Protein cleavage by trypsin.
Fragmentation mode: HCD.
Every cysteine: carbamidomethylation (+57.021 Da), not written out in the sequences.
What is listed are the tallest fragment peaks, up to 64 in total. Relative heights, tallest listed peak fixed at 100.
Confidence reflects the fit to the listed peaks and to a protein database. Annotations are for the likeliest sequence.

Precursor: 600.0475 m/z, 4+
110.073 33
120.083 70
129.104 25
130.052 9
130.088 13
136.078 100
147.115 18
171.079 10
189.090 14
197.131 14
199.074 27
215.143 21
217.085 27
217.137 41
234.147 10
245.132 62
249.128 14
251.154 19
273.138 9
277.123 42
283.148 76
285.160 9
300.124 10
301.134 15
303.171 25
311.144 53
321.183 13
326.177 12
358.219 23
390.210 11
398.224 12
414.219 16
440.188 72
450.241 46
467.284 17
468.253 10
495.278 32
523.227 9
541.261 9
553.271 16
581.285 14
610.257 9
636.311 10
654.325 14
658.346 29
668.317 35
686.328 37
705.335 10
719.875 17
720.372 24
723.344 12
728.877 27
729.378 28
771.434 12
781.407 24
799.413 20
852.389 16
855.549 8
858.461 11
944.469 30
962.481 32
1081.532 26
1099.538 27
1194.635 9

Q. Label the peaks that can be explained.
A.
y1+ +K: 147.115
y2+ +S: 234.147
y3+ +S: 321.183
y4+ +F: 468.253
y6+ +SM: 686.328
y7+ +L: 799.413
y8+ +Y: 962.481
y9+ +H: 1099.538
y12++ +PFL: 728.877
b2+ +YF: 311.144
b3+ +E: 440.188
b4+ +I: 553.271
b5+ +T: 654.325
y1-H2O+: 129.104
y1-NH3+: 130.088
y3-H2O+: 303.171
y4-H2O+: 450.241
y5-H2O+: 581.285
y6-H2O+: 668.317
y7-H2O+: 781.407
y8-H2O+: 944.469
y9-H2O+: 1081.532
y9-H2O++: 541.261
y12-H2O++: 719.875
y12-NH3++: 720.372
b5-H2O+: 636.311
b6-H2O+: 723.344
b7-H2O+: 852.389
a2+: 283.148
internal-TS-H2O: 171.079
internal-TS: 189.090
internal-IT-H2O: 197.131
internal-SE-H2O: 199.074
internal-IT: 215.143
internal-SE: 217.085
internal-PF-CO: 217.137
internal-PF: 245.132
internal-FE-CO: 249.128
internal-LH: 251.154
internal-HY-CO: 273.138
internal-FE: 277.123
internal-HY: 301.134
internal-PFL: 358.219
internal-FEI: 390.210
internal-FLH: 398.224
internal-LHY: 414.219
internal-PFLH: 495.278
internal-PFLHY: 658.346
internal-PFLHYL: 771.434
H immonium: 110.073
F immonium: 120.083
Y immonium: 136.078
y12++ isotope: 729.378

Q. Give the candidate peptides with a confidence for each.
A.
1) YFEITSEAPFLHYLSMFSSK: high, 99%

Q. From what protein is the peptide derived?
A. Coronin-1A (CORO1A, P31146), residues 294 to 313.

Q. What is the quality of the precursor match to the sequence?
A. By calculation the m/z is 600.0422, which means an error of +8.8 ppm.

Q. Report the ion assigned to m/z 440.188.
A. m/z 440.188: b3+, the first 3 residues (YFE), charge 1+.